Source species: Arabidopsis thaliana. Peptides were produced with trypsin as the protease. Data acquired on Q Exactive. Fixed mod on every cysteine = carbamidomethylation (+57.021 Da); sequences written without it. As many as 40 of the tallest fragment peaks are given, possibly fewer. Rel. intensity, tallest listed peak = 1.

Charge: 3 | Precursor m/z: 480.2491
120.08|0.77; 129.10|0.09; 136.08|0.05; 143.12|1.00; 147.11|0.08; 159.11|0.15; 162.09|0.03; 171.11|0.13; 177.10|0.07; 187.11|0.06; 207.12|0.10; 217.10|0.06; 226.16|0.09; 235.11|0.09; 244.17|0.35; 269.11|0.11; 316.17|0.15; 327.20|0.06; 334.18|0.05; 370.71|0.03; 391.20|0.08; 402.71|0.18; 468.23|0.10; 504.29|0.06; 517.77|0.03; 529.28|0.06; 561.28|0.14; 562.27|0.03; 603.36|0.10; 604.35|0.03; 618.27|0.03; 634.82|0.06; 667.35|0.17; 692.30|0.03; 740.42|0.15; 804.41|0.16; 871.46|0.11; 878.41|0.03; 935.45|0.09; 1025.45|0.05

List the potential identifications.
GLFSVMHYLM[+15.9949]PK
How sure: 0.99

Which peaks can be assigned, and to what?
- F immonium, 120.08
- y1-H2O+, 129.10
- Y immonium, 136.08
- a2+, 143.12
- y1+, 147.11
- int SV-CO, 159.11
- b2+, 171.11
- int SV, 187.11
- int FS-CO, 207.12
- int FS-H2O, 217.10
- y2-H2O+, 226.16
- int FS, 235.11
- y2+, 244.17
- int MH, 269.11
- y3-CH4SO+, 327.20
- y5++, 334.18
- y6-CH4SO++, 370.71
- y3+, 391.20
- y6++, 402.71
- b8++, 468.23
- b5+, 504.29
- y8++, 517.77
- y9-CH4SO++, 529.28
- y9++, 561.28
- y10++, 634.82
- y5+, 667.35
- y6-CH4SO+, 740.42
- y6+, 804.41
- y7-CH4SO+, 871.46
- b8+, 935.45

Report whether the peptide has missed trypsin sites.
It has none.

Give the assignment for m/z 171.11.
It is b2+ at m/z 171.11: the first 2 residues (GL), charge 1+.